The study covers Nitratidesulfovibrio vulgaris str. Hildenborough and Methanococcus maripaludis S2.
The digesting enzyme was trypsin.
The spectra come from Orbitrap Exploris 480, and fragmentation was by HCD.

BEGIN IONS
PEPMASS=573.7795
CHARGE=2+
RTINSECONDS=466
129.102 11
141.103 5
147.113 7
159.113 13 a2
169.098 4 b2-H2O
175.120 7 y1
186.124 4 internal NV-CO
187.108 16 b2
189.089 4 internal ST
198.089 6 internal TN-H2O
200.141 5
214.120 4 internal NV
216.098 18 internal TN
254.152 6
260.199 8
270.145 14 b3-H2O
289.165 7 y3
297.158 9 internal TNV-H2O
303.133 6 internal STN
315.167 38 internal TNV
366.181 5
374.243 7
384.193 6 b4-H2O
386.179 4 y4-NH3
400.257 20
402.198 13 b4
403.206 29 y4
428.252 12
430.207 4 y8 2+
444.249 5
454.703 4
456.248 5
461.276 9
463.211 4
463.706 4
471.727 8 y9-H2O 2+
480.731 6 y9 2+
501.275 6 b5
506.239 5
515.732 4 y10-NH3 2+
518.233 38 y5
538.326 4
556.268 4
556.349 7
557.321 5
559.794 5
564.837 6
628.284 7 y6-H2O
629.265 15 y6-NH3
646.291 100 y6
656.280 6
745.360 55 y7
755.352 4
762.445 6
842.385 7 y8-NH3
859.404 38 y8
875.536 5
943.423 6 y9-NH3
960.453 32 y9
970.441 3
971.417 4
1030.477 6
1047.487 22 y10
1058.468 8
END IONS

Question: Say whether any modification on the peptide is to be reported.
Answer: No, there is none to report.

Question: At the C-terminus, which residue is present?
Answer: R = arginine.

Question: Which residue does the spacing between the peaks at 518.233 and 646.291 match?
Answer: Measured gap 128.058 versus residue mass 128.059: a match to glutamine (Q).

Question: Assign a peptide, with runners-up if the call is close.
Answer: VSTNVQDNGGR
Probability correct: 99%